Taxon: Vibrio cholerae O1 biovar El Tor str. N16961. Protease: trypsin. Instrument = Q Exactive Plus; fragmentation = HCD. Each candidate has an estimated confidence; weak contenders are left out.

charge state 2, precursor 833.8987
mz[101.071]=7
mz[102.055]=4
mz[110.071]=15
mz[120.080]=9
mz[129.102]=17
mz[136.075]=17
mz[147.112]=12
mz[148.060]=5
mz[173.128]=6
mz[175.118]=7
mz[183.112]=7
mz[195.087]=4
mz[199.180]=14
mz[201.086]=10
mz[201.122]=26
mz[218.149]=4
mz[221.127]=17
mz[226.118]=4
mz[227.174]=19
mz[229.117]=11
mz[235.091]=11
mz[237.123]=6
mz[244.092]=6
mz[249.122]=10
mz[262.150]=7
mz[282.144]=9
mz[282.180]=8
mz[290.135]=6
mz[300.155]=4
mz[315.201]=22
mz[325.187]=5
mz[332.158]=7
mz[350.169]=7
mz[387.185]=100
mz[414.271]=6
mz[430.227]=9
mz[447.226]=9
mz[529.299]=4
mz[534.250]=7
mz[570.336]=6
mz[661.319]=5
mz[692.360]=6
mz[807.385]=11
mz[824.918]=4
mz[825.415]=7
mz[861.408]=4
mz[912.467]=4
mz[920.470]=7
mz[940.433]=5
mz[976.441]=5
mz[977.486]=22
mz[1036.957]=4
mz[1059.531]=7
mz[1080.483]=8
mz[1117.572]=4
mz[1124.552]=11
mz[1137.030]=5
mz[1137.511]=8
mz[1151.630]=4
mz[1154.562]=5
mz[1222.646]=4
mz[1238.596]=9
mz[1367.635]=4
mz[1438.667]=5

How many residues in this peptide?
15 amino acid residues.

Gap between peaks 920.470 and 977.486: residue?
Observed difference: 57.016. Matching residue: glycine (G). Residue mass: 57.021.

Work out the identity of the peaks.
a2 201.122
y9 977.486
y3 315.201
immonium Y 136.075
y1-18 129.102
y1 147.112
b2 229.117
y7 807.385
y10 1124.552
immonium F 120.080
y4 430.227
b3-18 282.144
y11 1238.596
y8 920.470
y6 692.360
y13 1438.667
y12 1367.635
b3 300.155
a1 102.055
y5 529.299
y2 218.149

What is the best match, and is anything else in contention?
1. EVAENFGLDYVDPAK	confident

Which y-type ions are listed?
y1, y2, y3, y4, y5, y6, y7, y8, y9, y10, y11, y12 and y13.

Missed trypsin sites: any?
No missed cleavages.

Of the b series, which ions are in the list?
b2 and b3.

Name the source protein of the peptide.
Alanine dehydrogenase (VC_1905, Q9KQU3), residues 354 to 368.